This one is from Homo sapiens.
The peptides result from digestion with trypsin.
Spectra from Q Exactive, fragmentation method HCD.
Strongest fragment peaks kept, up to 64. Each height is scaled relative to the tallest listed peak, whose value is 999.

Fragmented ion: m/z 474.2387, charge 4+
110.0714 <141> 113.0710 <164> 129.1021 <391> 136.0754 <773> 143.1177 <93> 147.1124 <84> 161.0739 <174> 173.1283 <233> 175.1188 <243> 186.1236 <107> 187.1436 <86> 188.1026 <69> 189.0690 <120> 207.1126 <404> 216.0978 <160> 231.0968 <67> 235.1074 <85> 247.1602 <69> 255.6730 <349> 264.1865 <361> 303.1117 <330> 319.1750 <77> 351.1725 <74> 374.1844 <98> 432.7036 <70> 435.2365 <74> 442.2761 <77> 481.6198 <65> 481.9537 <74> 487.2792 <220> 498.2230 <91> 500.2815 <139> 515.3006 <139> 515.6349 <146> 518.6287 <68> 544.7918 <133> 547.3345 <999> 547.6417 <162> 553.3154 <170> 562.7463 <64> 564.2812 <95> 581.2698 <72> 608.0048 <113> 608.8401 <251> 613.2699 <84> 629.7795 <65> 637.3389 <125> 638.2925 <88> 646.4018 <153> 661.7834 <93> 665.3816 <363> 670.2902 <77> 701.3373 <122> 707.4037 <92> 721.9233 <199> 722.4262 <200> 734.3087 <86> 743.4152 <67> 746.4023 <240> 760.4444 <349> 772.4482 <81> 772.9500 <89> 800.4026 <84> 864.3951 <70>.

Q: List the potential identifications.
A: KKNAINTEMYHEIM[+15.9949]R [near certain, 99%]

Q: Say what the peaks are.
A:
imm. Y	136.0754
b2^2	129.1021
y1	175.1188
imm. H	110.0714
y4-CH4SO	500.2815
y5-CH4SO	637.3389
y5	701.3373
b3^2	186.1236
y4	564.2812
y10-NH3^2	661.7834
y7^2	498.2230
y10-CH4SO^2	638.2925
y6-CH4SO	800.4026
y9^2	613.2699
y5-CH4SO^2	319.1750
y10^2	670.2902
b4	442.2761
y5^2	351.1725
y3	435.2365
y9-CH4SO^2	581.2698
y6	864.3951
y6^2	432.7036
y8^2	562.7463

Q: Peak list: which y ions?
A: y1, y3, y4, y5, y6, y7, y8, y9 and y10.

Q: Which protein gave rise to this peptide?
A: Enoyl-CoA delta isomerase 2 (ECI2, O75521), residues 160 to 174.